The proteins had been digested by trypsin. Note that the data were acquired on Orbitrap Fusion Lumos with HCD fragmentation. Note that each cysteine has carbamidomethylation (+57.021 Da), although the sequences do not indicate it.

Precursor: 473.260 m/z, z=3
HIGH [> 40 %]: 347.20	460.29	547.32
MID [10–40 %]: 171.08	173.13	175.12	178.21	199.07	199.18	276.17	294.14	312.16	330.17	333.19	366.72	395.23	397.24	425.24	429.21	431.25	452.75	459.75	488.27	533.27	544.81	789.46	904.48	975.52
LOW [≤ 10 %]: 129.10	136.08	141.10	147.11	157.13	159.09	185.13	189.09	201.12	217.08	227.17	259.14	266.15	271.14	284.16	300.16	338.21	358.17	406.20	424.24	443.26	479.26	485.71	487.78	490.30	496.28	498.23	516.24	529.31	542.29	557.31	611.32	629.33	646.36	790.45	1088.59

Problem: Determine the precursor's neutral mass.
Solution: Neutral mass = 3 × (m/z − 1.00728) = 1416.758 Da.

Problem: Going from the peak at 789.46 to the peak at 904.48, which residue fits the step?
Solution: Peak-to-peak difference 115.02; matches aspartate (D), residue mass 115.03.

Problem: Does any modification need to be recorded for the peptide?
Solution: Yes, it has a diglycine remnant of ubiquitin on K7.

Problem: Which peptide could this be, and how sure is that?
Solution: ESILADK[GG]SLATR [99%]

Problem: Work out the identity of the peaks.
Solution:
- y1+, 175.12
- y2+, 276.17
- y3+, 347.20
- y4+, 460.29
- y5+, 547.32
- y6+, 789.46
- y6++, 395.23
- y7+, 904.48
- y7++, 452.75
- y8+, 975.52
- y8++, 488.27
- y9++, 544.81
- b2+, 217.08
- y2-NH3+, 259.14
- y3-NH3+, 330.17
- y4-NH3+, 443.26
- y5-H2O+, 529.31
- y8-H2O++, 479.26
- b2-H2O+, 199.07
- b3-H2O+, 312.16
- b4-H2O+, 425.24
- b5-H2O+, 496.28
- a2+, 189.09
- internal LA-CO, 157.13
- internal SI-CO, 173.13
- internal LA, 185.13
- internal IL-CO, 199.18
- internal SI, 201.12
- internal IL, 227.17
- internal LAD, 300.16
- internal DK[GG], 358.17
- internal ADK[GG], 429.21
- internal LADK[GG], 542.29

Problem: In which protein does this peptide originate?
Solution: 26S proteasome non-ATPase regulatory subunit 10 (PSMD10, O75832), residues 24 to 35.